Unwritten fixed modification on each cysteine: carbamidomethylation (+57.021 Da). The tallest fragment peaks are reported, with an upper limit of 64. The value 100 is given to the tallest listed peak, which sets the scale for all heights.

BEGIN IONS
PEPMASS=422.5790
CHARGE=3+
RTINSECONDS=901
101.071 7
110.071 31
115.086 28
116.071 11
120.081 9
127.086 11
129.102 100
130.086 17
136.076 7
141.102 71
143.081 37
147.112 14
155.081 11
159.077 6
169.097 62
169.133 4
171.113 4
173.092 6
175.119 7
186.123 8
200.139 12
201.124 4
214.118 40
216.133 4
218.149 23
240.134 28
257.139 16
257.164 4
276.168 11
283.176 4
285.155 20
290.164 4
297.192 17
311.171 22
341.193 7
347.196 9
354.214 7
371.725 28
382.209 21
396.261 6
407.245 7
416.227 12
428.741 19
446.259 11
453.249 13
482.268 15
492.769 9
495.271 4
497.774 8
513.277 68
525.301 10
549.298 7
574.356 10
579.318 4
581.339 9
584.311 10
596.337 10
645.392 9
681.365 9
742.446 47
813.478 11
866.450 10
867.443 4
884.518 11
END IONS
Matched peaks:
147.112	y_1 +K
218.149	y_2 +A
347.196	y_3 +E
446.259	y_4 +V
574.356	y_5 +K
645.392	y_6 +A
742.446	y_7 +P
371.725	y_7^2+
813.478	y_8 +A
407.245	y_8^2+
884.518	y_9 +A
169.097	b_2 +AP
240.134	b_3 +A
311.171	b_4 +A
382.209	b_5 +A
453.249	b_6 +A
129.102	y_1-H2O
130.086	y_1-NH3
200.139	y_2-H2O
201.124	y_2-NH3
141.102	a_2
283.176	a_4
354.214	a_5
214.118	internal AAA
285.155	internal AAAA
297.192	internal PAK
396.261	internal PAKV
525.301	internal PAKVE
596.337	internal PAKVEA
Plausible peptides: {"APAAAAAPAKVEAK": "99%"}
Monoisotopic mass: 1264.7139 Da; Mass error: +1.0 ppm; Cleavages seen: 12 of 13; Neutral mass: 1264.715 Da

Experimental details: The sample analysed here came from Homo sapiens. Recorded for this sample: strain: EBV-transformed B-lymphoblastoid cell line; material: cells; medium: RPMI with 10% fetal calf serum; extract: HLA-DQ bound peptides, anti-DQ affinity purification and acid elution; method: nano-LC C18, Q Exactive data-dependent acquisition, positive mode. Note that fragmentation was by HCD.